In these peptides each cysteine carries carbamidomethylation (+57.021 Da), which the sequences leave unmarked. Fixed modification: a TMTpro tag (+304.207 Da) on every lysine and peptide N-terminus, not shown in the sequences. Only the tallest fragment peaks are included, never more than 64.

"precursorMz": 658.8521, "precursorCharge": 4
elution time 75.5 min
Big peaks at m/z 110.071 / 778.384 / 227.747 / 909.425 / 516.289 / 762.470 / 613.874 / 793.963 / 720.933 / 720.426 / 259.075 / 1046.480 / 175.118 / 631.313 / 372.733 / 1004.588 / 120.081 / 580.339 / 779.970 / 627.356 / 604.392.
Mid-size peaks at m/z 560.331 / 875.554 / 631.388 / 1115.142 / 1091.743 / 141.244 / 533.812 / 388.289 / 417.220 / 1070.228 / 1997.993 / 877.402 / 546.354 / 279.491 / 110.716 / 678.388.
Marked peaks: 110.071 (imm H), 778.384 (y7), 909.425 (y8), 516.289 (y5), 613.874 (b5++), 793.963 (b8++), 720.933 (b7++ isotope), 720.426 (b7++), 1046.480 (y9), 175.118 (y1), 631.313 (y6), 120.081 (imm F), 580.339 (b2), 417.220 (y4)
Putative IDs:
* FQVDKVNFHMFDVGGQR (confidence 99%)
Theoretical neutral mass: 2631.3877 Da; Explained intensity: 52%; Cleavages seen: 10 of 16; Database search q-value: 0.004; Measured neutral mass: 2631.379 Da

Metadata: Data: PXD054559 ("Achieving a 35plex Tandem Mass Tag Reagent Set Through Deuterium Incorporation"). The sample comes from Homo sapiens. The sample: material: cells. Proteolysis: trypsin. Peptides were fragmented with HCD.